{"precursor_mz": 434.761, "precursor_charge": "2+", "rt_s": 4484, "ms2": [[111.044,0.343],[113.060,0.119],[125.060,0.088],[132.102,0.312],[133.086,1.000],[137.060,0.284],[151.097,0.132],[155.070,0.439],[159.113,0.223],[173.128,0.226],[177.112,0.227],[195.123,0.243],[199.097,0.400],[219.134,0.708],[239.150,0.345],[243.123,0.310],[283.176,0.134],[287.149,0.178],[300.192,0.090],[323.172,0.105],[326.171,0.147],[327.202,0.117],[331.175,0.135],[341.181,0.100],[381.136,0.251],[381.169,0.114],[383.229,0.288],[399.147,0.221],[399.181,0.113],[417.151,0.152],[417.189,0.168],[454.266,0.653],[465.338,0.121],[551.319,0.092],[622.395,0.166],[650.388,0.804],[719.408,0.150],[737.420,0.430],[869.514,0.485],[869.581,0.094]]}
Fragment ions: 132.102 -> y1 +L, 219.134 -> y2 +S, 341.181 -> b3 +KPD, 454.266 -> b4 +L, 551.319 -> b5 +P, 650.388 -> b6 +V, 737.420 -> b7 +S, 300.192 -> y3-H2O, 323.172 -> b3-H2O, 719.408 -> b7-H2O, 622.395 -> a6, 326.171 -> internal PDL
Call: KPDLPVSL 80% or PKEVPVSL 15% or GVPSLPVSL 5%
Another sequence also explains some of the peaks.

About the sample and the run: Organism of origin: Homo sapiens. The sample: material: primary tumor tissue (rectum); clinical group: rectum adenocarcinoma; extract: HLA class I peptides (W6/32 immunoprecipitation). The peptides were measured without protease digestion. Acquisition instrument: Orbitrap Ascend.